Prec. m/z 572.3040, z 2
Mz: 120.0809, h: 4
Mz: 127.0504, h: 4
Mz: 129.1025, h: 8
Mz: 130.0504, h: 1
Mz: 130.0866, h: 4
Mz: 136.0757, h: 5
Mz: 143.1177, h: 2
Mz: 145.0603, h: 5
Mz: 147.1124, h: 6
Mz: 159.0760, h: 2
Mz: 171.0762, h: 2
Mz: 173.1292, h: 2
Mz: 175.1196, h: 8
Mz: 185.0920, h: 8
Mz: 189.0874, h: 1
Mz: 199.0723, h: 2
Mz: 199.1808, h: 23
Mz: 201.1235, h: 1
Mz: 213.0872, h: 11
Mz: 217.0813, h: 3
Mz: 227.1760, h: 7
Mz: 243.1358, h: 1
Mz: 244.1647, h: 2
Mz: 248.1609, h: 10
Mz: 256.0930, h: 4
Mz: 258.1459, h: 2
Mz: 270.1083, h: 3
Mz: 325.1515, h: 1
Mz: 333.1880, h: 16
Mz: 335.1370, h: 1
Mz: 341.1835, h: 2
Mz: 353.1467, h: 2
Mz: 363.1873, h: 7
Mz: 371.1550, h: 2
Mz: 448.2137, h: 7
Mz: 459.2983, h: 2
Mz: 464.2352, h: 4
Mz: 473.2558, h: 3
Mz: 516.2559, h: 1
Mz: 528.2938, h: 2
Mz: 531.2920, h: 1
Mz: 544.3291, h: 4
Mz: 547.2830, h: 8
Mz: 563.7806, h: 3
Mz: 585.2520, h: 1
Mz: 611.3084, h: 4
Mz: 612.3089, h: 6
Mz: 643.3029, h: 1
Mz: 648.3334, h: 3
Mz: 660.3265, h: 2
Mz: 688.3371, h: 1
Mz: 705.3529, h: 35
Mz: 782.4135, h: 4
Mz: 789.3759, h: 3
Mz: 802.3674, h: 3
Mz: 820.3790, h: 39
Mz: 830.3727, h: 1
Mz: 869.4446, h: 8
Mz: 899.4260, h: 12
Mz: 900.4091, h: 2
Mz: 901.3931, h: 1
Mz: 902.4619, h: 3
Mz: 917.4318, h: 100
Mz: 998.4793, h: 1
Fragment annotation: 159.0760: internal GT, 173.1292: internal TV-28, 175.1196: y1, 185.0920: internal PD-28, 199.1808: a2, 201.1235: internal TV, 213.0872: internal PD, 227.1760: b2, 258.1459: internal GTV, 270.1083: internal PDG, 333.1880: y3, 371.1550: internal PDGT, 448.2137: y4, 547.2830: y5, 585.2520: internal PDGTVD, 648.3334: y6, 705.3529: y7, 802.3674: y8-18, 820.3790: y8, 899.4260: y9-18, 900.4091: y9-17, 917.4318: y9
Call: ILPDGTVDGTR [confident]
Modified residues: none
Molecular formula: C48H82N14O18
Precursor mass error: +0.3 ppm
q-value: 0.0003
Protein match: Fibroblast growth factor 1 (FGF1, P05230)
Protein positions: 40-50
Protein's organism: Homo sapiens

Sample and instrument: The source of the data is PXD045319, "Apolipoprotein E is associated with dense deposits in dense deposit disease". The origin of the sample is Homo sapiens. Experimental condition: material: laser-microdissected glomeruli (FFPE kidney biopsy). Cleavage enzyme: trypsin.